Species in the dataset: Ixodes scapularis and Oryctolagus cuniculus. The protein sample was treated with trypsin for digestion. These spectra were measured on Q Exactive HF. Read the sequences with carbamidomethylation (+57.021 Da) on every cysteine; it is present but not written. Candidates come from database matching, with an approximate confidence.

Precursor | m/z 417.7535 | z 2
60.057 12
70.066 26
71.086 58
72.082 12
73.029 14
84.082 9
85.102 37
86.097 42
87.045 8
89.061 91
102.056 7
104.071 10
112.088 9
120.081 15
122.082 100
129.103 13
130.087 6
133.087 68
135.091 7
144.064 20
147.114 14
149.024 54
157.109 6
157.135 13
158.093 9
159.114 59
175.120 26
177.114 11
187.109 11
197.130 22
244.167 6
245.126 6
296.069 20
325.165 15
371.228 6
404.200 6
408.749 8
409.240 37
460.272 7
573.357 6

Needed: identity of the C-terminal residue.
Arginine (R).

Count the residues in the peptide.
Residues: 7.

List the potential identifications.
1) RGFVLSR: high, 98%

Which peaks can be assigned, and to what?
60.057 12 unknown
70.066 26 unknown
71.086 58 unknown
72.082 12 imm V
73.029 14 unknown
84.082 9 unknown
85.102 37 unknown
86.097 42 imm L/I
87.045 8 unknown
89.061 91 unknown
102.056 7 unknown
104.071 10 unknown
112.088 9 imm R-NH3
120.081 15 imm F
122.082 100 unknown
129.103 13 unknown
130.087 6 unknown
133.087 68 unknown
135.091 7 unknown
144.064 20 unknown
147.114 14 unknown
149.024 54 unknown
157.109 6 y1-H2O
157.135 13 unknown
158.093 9 y1-NH3
159.114 59 unknown
175.120 26 y1
177.114 11 unknown
187.109 11 unknown
197.130 22 unknown
244.167 6 unknown
245.126 6 y2-NH3
296.069 20 unknown
325.165 15 unknown
371.228 6 unknown
404.200 6 unknown
408.749 8 prec-H2O 2+
409.240 37 prec-NH3 2+
460.272 7 b4
573.357 6 b5

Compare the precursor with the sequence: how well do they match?
Referenced to the computed m/z of 417.7509, the error is +6.3 ppm.

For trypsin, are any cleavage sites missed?
Missed after R1; count 1.